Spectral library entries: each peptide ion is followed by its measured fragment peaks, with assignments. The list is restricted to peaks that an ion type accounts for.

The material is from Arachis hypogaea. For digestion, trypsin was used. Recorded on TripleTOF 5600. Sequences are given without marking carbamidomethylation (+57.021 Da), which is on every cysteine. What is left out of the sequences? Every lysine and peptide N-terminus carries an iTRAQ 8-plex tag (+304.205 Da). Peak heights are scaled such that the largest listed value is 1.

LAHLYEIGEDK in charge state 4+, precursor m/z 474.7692
• 102.054 ... 0.10 = Imm-E
• 110.070 ... 0.96 = Imm-H
• 136.074 ... 0.29 = Imm-Y
• 187.070 ... 0.13 = GE internal
• 251.148 ... 0.06 = HL internal
• 305.211 ... 0.24 = cleaved tag
• 390.297 ... 0.08 = a1
• 418.289 ... 0.58 = b1
• 451.313 ... 0.46 = y1
• 461.330 ... 0.05 = a2
• 489.332 ... 1.00 = b2
• 566.331 ... 0.16 = y2
• 598.402 ... 0.11 = a3
• 626.388 ... 0.81 = b3
• 739.473 ... 0.40 = b4
• 902.534 ... 0.17 = b5
• 1031.580 ... 0.04 = b6
Posterior probability: 0.99

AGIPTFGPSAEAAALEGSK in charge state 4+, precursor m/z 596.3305
• 157.096 ... 0.05 = PS-CO internal
• 167.080 ... 0.07 = PS-H2O internal
• 181.096 ... 0.07 = PT-H2O internal
• 185.091 ... 0.06 = PS internal
• 199.107 ... 0.04 = PT internal
• 272.124 ... 0.04 = AEA internal
• 348.253 ... 0.04 = a1
• 376.249 ... 0.35 = b1
• 433.270 ... 0.95 = b2
• 434.285 ... 0.04 = y1-NH3
• 451.314 ... 0.26 = y1
• 518.359 ... 0.39 = a3
• 538.342 ... 0.09 = y2
• 546.357 ... 1.00 = b3
• 706.407 ... 0.04 = y4-H2O
• 724.401 ... 0.10 = y4
• 726.448 ... 0.05 = b5-H2O
• 744.464 ... 0.06 = b5
• 837.498 ... 0.21 = y5
• 890.536 ... 0.05 = y6-H2O
• 930.543 ... 0.04 = b7-H2O
• 948.552 ... 0.08 = b7
Posterior probability: 0.99